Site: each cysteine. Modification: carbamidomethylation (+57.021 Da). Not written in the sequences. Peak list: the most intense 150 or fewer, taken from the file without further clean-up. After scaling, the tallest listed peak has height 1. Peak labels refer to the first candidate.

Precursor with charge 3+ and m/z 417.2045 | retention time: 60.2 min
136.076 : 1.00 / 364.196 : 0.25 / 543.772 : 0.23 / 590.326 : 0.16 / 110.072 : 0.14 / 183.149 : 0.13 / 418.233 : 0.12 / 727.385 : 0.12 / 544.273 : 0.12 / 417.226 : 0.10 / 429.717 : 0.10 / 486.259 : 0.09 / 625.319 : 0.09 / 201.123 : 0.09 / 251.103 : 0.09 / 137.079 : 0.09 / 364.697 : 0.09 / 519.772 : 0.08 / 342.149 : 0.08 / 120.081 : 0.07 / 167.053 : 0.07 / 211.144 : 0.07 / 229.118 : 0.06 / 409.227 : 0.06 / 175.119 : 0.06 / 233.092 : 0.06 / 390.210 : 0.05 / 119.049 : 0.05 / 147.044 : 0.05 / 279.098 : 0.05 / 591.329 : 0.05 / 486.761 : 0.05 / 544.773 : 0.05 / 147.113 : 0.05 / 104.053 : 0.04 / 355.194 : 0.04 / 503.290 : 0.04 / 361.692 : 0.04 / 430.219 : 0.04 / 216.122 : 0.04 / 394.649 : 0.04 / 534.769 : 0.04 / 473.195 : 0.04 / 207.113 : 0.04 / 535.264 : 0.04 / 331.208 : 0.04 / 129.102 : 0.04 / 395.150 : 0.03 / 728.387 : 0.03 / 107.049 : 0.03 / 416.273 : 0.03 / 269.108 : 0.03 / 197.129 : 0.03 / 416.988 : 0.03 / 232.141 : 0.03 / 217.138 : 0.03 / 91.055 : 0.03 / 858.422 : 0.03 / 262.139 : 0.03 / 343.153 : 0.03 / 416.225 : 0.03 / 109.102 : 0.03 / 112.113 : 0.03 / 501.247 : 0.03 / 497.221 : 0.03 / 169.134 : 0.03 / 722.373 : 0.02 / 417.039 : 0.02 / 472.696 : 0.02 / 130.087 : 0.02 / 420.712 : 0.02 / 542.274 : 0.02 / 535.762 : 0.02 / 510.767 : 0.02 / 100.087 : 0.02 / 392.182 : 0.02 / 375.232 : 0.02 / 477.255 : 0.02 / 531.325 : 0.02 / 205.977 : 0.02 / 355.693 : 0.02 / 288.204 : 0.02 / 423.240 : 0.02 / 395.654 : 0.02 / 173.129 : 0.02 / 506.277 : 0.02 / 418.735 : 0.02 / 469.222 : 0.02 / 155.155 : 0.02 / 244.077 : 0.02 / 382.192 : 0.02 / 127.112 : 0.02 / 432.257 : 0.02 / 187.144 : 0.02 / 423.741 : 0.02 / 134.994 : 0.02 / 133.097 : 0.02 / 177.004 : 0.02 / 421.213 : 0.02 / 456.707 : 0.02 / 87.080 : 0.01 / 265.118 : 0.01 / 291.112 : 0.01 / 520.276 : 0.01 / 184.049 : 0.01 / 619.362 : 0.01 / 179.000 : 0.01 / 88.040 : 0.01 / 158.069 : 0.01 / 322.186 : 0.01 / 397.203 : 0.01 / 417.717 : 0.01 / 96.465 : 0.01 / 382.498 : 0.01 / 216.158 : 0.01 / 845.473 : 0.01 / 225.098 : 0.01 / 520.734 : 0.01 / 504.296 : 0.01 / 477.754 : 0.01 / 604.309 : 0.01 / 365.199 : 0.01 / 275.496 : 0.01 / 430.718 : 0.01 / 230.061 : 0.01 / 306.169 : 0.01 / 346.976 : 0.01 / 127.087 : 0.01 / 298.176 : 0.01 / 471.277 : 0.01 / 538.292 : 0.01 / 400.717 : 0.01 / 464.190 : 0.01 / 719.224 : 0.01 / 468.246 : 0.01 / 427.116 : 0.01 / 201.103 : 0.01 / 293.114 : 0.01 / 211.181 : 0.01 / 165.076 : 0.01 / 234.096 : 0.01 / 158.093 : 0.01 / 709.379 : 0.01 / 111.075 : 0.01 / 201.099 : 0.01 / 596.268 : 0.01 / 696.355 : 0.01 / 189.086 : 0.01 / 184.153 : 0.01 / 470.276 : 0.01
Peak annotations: 136.08 (Y immonium) | 364.20 (y(6)++) | 543.77 (y(9)++) | 590.33 (y(5)) | 110.07 (H immonium) | 727.39 (y(6)) | 544.27 (y(9)++ M+1) | 429.72 (y(7)++) | 486.26 (y(8)++) | 201.12 (internal SI) | 251.10 (a(2)) | 137.08 (Y immonium M+1) | 364.70 (y(6)++ M+1) | 229.12 (internal DL) | 175.12 (y(1)) | 390.21 (y(3)) | 279.10 (b(2)) | 591.33 (y(5) M+1) | 486.76 (y(8)++ M+1) | 544.77 (y(9)++ M+2) | 104.05 (M immonium) | 355.19 (y(6)-H2O++) | 503.29 (y(4)) | 430.22 (y(7)++ M+1) | 534.77 (y(9)-H2O++) | 535.26 (y(9)-NH3++) | 728.39 (y(6) M+1) | 269.11 (internal MH) | 858.42 (y(7)) | 497.22 (internal DLMH) | 420.71 (y(7)-H2O++) | 535.76 (y(9)-NH3++ M+1) | 392.18 (b(3)) | 477.26 (y(8)-H2O++) | 355.69 (y(6)-H2O++ M+1) | 173.13 (internal SI-CO) | 469.22 (internal LMHS) | 382.19 (internal LMH) | 421.21 (y(7)-H2O++ M+1) | 88.04 (D immonium) | 225.10 (internal HS) | 504.30 (y(4) M+1) | 477.75 (y(8)-H2O++ M+1) | 365.20 (y(6)++ M+2) | 430.72 (y(7)++ M+2) | 158.09 (y(1)-NH3) | 709.38 (y(6)-H2O) | 111.08 (H immonium M+1)
Best candidate: YDLMHSINTR
Confidence in the match: high
Modifications: none
Molecular formula: C53H84N16O17S
Cleavages seen: 8 of 9
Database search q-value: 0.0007
Residues the ladder does not order: N8-T9

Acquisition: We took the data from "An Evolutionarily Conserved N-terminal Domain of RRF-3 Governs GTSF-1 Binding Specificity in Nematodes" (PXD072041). Organisms in this study: Caenorhabditis briggsae and Pristionchus pacificus. Conditions of this sample: material: whole animals (gravid adults); genotype: wild type; treatment: IgG control (rabbit IgG); time: adult; extract: immunoprecipitation. Enzyme: trypsin. Recorded with HCD fragmentation (instrument: Q Exactive Plus).